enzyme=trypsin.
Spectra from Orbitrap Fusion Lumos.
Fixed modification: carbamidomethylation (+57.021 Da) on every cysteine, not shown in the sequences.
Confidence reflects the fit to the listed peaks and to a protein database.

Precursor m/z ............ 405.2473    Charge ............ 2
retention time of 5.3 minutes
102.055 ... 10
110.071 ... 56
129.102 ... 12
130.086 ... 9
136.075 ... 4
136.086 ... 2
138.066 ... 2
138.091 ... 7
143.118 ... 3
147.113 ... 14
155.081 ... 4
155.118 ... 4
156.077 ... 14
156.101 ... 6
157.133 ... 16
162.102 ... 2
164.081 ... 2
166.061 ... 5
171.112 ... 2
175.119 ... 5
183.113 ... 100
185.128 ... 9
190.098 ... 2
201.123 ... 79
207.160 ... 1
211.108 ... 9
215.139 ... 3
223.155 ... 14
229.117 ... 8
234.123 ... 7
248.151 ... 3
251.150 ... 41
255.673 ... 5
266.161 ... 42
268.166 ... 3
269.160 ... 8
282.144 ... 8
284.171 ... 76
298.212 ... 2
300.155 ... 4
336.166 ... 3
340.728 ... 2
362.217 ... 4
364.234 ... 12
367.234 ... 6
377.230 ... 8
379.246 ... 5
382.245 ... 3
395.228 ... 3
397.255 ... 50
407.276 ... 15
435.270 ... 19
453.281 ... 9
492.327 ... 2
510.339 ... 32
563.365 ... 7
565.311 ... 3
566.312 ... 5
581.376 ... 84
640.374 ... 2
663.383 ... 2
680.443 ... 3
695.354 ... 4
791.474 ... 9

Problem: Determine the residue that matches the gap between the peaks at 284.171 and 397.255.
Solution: The peaks are 113.084 apart, matching leucine or isoleucine (L/I) with residue mass 113.084.

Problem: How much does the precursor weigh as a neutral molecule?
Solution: A neutral mass of 808.480 Da follows from (m/z − 1.00728) × 2.

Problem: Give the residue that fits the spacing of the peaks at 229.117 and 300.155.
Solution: For a gap of 71.038, the match is alanine (A), with residue mass 71.037.

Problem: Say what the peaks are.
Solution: 102.06 [a1], 110.07 [immonium H], 129.10 [y1-H2O], 130.09 [y1-NH3], 143.12 [int. VA-CO], 147.11 [y1], 157.13 [int. AL-CO], 171.11 [int. VA], 185.13 [int. AL], 201.12 [a2], 211.11 [b2-H2O], 223.16 [int. LH-CO], 229.12 [b2], 251.15 [int. LH], 255.67 [y4²⁺], 266.16 [y2-H2O], 282.14 [b3-H2O], 284.17 [y2], 298.21 [int. ALL], 300.16 [b3], 340.73 [y6²⁺], 364.23 [int. LLH], 379.25 [y3-H2O], 395.23 [b4-H2O], 397.26 [y3], 435.27 [int. ALLH], 492.33 [y4-H2O], 510.34 [y4], 581.38 [y5], 663.38 [b6], 680.44 [y6]

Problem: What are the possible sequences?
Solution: EVALLHK - 99%

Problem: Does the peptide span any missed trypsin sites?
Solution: None present.

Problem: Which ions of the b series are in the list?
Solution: b2, b3 and b6.

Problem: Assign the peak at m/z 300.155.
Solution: What appears at m/z 300.155 is b3, namely the first 3 residues (EVA), charge 1+.